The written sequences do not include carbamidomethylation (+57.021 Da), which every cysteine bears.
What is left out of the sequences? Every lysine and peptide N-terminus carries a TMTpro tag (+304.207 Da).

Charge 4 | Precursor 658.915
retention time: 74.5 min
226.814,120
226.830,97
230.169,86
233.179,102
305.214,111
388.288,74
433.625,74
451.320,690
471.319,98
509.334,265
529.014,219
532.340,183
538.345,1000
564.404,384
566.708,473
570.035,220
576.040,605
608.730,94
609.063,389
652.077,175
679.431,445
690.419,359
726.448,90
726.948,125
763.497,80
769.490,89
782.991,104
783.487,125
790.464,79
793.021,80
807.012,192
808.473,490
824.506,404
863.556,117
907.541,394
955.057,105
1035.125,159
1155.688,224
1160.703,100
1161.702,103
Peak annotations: 451.320: y1 +K; 564.404: y2 +L; 679.431: y3 +D; 808.473: y4 +E; 907.541: y5 +V; 433.625: b3^3 +KKE; 471.319: b4^3 +L; 763.497: b5^2 +N; 509.334: b5^3; 807.012: b6^2 +S; 538.345: b6^3; 863.556: b7^2 +I; 576.040: b7^3; 609.063: b8^3 +V; 652.077: b9^3 +E; 1035.125: b10^2 +D; 690.419: b10^3; 790.464: y4-H2O; 305.214: whole tag
Putative peptide: KKELNSIVEDLK - 0.99
Mods: only the fixed ones
Elemental formula: C94[13C]28H210N20[15N]8O33
Cleavages seen: 9 of 11
Observed mass: 2631.631 Da
Order not shown by the fragments: K1-E3

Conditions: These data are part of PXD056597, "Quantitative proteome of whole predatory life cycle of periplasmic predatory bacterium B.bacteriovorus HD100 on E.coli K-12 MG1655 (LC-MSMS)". Source organism: Bdellovibrio bacteriovorus HD100. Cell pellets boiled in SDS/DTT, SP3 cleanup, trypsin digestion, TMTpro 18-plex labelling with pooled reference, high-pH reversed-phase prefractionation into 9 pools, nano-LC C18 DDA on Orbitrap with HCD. Experimental condition: strain: HD100 and K-12 MG1655; material: cell pellet; genotype: wild type; medium: Ca/HEPES buffer. Enzymatic digestion was performed using trypsin. Which instrument? Orbitrap Fusion Lumos.